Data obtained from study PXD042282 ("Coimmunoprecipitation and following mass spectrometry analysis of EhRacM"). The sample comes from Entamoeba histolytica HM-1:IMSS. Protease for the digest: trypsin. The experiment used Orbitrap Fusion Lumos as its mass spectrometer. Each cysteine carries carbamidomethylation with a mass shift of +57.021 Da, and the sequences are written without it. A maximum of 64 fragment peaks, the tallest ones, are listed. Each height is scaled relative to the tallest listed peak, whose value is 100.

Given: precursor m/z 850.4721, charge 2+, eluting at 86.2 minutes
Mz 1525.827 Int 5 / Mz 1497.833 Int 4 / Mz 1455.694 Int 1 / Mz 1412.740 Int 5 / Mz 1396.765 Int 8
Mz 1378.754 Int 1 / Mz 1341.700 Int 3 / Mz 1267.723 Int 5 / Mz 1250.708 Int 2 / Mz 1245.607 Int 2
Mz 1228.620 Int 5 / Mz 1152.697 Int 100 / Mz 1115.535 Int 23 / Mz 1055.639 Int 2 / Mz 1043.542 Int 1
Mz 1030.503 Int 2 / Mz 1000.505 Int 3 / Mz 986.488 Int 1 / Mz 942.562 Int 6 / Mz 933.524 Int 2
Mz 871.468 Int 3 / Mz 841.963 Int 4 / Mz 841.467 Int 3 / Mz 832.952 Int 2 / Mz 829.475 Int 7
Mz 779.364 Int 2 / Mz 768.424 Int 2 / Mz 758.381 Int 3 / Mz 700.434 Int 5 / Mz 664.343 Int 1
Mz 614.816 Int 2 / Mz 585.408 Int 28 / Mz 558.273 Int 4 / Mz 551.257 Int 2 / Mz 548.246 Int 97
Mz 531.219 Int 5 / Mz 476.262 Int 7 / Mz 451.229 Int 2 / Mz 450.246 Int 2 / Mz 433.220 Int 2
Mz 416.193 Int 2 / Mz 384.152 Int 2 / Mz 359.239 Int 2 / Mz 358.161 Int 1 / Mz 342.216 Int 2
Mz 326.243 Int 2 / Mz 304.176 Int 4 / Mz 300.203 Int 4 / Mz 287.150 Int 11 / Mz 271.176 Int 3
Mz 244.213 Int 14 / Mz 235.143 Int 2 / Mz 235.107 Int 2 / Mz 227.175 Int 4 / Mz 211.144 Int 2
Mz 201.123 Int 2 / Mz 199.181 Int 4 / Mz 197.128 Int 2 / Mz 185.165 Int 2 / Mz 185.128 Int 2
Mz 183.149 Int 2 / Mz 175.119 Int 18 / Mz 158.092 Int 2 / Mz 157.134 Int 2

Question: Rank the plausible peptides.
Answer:
1) FREDPLIEDLLALR	0.99

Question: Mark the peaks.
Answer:
* 1152.70 = y10
* 548.25 = b4
* 585.41 = y5
* 1115.54 = b9
* 175.12 = y1
* 287.15 = b2-17
* 1396.77 = y12
* 829.48 = y7
* 942.56 = y8
* 700.43 = y6
* 1228.62 = b10
* 1267.72 = y11
* 1525.83 = b13
* 531.22 = b4-17
* 1412.74 = b12
* 558.27 = b9^2+
* 304.18 = b2
* 227.18 = int. LI
* 199.18 = int. LI-28
* 1497.83 = a13
* 841.96 = p-17^2+
* 271.18 = y2-17
* 1000.51 = b8
* 841.47 = p-18^2+
* 871.47 = b7
* 1341.70 = b11
* 758.38 = b6
* 342.22 = y3-17
* 433.22 = b3
* 1055.64 = y9
* 359.24 = y3
* 157.13 = int. LA-28
* 768.42 = y13-17^2+
* 158.09 = y1-17
* 614.82 = b10^2+
* 1250.71 = y11-17
* 185.13 = int. LA
* 211.14 = int. PL
* 416.19 = b3-17
* 183.15 = int. PL-28
* 358.16 = int. IED
* 1378.75 = y12-18